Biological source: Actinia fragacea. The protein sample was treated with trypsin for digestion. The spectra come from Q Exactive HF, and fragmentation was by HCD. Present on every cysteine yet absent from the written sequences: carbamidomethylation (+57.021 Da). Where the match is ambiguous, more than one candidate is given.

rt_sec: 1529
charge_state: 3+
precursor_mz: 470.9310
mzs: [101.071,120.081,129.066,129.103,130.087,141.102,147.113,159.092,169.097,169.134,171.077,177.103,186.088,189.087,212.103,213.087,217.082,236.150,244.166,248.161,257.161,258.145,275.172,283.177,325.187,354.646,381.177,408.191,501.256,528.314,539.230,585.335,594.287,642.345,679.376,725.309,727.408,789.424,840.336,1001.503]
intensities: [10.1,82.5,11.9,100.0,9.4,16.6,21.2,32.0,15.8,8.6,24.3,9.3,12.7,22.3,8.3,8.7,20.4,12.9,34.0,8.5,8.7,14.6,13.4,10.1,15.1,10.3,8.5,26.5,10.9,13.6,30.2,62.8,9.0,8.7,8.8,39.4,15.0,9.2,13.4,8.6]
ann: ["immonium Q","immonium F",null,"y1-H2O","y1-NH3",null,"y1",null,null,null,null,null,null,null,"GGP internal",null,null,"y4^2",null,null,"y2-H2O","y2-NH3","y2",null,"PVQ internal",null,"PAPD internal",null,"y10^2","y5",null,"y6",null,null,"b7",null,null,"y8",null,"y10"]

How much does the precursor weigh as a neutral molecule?
Subtract 1.00728 from the m/z and multiply the result by 3: 1409.771 Da.

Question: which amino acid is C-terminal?
That is lysine (K).

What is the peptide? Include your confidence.
IKPAPDGFGGPVQK - 99%